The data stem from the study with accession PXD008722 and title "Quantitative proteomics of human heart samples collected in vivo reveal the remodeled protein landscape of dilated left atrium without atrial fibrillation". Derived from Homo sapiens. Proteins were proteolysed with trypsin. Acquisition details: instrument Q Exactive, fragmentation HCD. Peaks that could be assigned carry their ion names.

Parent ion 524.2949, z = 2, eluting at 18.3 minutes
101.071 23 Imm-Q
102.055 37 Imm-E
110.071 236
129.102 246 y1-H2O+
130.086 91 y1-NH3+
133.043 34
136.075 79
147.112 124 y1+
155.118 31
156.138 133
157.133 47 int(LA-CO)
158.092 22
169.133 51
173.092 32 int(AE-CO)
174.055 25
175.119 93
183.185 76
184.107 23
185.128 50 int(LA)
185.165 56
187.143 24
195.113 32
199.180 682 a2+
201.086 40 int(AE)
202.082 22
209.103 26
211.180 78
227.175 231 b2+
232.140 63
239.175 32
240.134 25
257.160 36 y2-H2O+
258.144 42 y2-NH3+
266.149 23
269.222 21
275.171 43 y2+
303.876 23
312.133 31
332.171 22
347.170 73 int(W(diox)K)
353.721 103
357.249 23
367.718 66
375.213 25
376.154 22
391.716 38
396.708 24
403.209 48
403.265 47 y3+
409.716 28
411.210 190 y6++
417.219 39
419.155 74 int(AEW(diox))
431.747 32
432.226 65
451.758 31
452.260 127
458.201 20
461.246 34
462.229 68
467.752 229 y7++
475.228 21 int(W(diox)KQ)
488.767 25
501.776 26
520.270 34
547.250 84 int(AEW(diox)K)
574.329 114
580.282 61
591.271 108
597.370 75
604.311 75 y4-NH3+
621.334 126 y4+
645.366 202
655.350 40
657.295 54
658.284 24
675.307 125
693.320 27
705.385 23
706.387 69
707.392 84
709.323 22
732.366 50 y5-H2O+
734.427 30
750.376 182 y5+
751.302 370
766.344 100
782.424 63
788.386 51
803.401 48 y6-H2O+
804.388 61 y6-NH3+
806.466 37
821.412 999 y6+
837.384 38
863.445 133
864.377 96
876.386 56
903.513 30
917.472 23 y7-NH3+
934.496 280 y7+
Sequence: ILAEW(diox)KQK (prob. 90%)
PTMs: dioxidation on W5 | Observed mass: 1046.575 Da | Residues whose order the peaks leave open: none